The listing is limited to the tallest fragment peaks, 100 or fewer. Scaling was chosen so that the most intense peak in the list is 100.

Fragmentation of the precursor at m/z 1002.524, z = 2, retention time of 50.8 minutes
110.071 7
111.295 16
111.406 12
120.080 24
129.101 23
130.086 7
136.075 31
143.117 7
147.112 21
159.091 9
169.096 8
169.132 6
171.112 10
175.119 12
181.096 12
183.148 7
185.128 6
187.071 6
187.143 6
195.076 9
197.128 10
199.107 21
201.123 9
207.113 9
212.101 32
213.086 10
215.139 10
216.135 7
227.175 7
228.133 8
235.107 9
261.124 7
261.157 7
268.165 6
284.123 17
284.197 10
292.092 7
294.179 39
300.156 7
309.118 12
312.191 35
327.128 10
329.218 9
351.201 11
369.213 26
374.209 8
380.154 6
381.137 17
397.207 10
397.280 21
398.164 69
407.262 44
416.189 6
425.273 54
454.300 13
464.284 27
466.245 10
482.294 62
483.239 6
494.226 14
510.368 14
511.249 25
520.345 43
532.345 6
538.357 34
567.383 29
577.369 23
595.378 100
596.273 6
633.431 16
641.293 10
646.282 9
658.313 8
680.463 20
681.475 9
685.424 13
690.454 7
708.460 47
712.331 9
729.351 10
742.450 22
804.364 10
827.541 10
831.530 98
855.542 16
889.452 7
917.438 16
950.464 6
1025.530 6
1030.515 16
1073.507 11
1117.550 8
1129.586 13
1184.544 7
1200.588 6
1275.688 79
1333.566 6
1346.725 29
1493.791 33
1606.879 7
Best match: NPDAIFAPGNFTESALLVK, probability 0.90
Modifications: none | Elemental formula: C92H142N22O28 | Monoisotopic mass: 2003.0364 Da | Bonds covered: 7 of 18 | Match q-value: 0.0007
Annotation: 120.08 (immonium F) | 129.10 (y1-H2O) | 130.09 (y1-NH3) | 147.11 (y1) | 195.08 (b2-NH3) | 212.10 (b2) | 284.12 (PDA internal) | 300.16 (DAI internal) | 309.12 (b3-H2O) | 327.13 (b3) | 380.15 (b4-H2O) | 381.14 (b4-NH3) | 397.21 (PDAI internal) | 397.28 (ALLV internal) | 398.16 (b4) | 416.19 (PGNF internal) | 494.23 (b5-NH3) | 511.25 (b5) | 641.29 (b6-NH3) | 646.28 (PGNFTE internal) | 658.31 (b6) | 712.33 (b7-NH3) | 729.35 (b7) | 1275.69 (y12) | 1346.73 (y13) | 1493.79 (y14) | 1606.88 (y15)

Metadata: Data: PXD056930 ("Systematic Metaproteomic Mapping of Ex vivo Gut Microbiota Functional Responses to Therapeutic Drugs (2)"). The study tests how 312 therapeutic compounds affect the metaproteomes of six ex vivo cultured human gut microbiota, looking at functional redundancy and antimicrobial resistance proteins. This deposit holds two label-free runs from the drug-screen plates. Experimental condition: organism: human gut metagenome; material: feces (ex vivo cultured gut microbiota). The digest was prepared with trypsin. Acquired on Orbitrap Exploris 480 with HCD.